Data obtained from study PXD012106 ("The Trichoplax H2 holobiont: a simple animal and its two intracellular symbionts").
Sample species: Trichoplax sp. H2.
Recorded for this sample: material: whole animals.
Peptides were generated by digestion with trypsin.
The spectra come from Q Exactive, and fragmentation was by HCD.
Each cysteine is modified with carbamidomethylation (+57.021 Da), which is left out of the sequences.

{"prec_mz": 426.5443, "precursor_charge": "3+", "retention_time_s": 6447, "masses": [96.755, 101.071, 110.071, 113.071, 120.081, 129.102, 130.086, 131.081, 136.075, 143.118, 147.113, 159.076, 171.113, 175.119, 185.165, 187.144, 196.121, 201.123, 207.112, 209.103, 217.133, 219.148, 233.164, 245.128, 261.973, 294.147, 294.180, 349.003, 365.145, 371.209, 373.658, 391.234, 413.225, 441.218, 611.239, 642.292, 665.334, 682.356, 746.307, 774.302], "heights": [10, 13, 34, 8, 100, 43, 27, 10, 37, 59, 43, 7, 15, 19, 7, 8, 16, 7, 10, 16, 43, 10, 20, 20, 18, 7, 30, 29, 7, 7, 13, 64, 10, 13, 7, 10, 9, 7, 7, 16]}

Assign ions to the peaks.
120.081 = Imm-F; 391.234 = y3; 129.102 = y1-H2O; 217.133 = int. PF-CO; 147.113 = y1; 136.075 = Imm-Y; 110.071 = Imm-H; 294.180 = y2; 130.086 = y1-NH3; 245.128 = int. PF; 196.121 = y3(2+); 774.302 = b7; 209.103 = int. AH; 131.081 = a2; 746.307 = a7; 611.239 = b6; 159.076 = b2

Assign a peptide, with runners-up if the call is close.
GTAHDEYIPFK
How sure: 99%
Alternatives: nothing close

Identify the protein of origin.
Malectin domain-containing protein (TRIADDRAFT_4592, B3SAN5, Trichoplax adhaerens), residues 114 to 124.

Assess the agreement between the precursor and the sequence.
Since the calculated m/z is 426.5435, the error works out to +1.8 ppm.

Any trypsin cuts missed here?
None were missed.